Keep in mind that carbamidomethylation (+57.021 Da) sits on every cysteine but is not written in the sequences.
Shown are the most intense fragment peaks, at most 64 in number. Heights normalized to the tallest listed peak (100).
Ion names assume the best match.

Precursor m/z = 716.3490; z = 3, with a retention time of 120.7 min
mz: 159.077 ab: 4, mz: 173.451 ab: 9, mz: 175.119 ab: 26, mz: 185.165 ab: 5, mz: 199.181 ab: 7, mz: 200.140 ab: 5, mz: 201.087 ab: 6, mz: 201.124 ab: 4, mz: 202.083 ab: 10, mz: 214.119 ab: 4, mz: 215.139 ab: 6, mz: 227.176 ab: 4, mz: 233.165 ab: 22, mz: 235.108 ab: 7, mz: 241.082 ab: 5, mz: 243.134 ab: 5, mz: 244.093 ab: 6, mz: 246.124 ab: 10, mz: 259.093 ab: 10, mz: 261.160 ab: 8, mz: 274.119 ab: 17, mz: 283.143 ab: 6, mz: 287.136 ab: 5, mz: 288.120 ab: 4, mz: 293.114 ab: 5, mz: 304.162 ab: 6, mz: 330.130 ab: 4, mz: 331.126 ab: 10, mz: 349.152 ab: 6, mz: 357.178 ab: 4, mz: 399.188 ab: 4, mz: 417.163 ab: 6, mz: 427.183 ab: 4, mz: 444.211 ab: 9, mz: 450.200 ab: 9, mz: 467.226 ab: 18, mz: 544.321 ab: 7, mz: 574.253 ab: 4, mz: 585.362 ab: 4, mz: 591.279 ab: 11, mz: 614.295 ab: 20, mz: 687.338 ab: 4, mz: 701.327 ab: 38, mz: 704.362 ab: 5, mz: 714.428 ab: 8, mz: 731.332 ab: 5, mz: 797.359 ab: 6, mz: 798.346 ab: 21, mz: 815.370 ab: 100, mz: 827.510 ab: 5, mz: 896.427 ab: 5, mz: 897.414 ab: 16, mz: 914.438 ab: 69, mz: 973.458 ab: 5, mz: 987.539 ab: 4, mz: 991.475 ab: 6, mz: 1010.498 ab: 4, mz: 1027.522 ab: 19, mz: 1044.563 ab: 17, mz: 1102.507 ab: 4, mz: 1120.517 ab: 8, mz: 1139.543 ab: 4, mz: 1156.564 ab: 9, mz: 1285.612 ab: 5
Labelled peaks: 159.077 int. SA, 175.119 y1, 201.087 int. AE, 201.124 int. LS, 202.083 int. SN, 214.119 int. VN, 215.139 int. EL-CO, 233.165 a2, 235.108 int. SF, 241.082 int. EE-H2O, 243.134 int. EL, 244.093 int. NE, 259.093 int. EE, 261.160 b2, 287.136 y2-NH3, 288.120 int. SAE, 293.114 int. YE, 304.162 y2, 330.130 int. AEE, 331.126 int. SNE, 349.152 int. NSF, 357.178 int. NEL, 399.188 y6-H2O 2+, 417.163 int. SAEE, 444.211 int. LSNE, 450.200 y3-NH3, 467.226 y3, 574.253 b5-NH3, 591.279 b5, 614.295 y4, 687.338 b6-NH3, 701.327 y5, 704.362 b6, 797.359 y6-H2O, 798.346 y6-NH3, 815.370 y6, 896.427 y7-H2O, 897.414 y7-NH3, 914.438 y7, 973.458 b9-H2O, 991.475 b9, 1010.498 y8-NH3, 1027.522 y8, 1102.507 b10-H2O, 1120.517 b10, 1139.543 y9-NH3, 1156.564 y9, 1285.612 y10
Call: FLSNELSAEEIVNSFYER
Confidence: 0.99
Formula: C96H143N23O33; Calculated monoisotopic mass: 2146.0219 Da; Protein: Glutamyl-tRNA(Gln) amidotransferase subunit A (gatA, Q8R679)

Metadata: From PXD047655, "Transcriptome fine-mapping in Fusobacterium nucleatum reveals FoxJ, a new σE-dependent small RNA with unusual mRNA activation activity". Origin (species): Fusobacterium nucleatum subsp. nucleatum ATCC 23726. The sample: strain: ATCC 23726; material: cells; genome: NZ_CP028109.1. The sample was digested using trypsin. The instrument in this experiment was Orbitrap Fusion; ions were fragmented by HCD.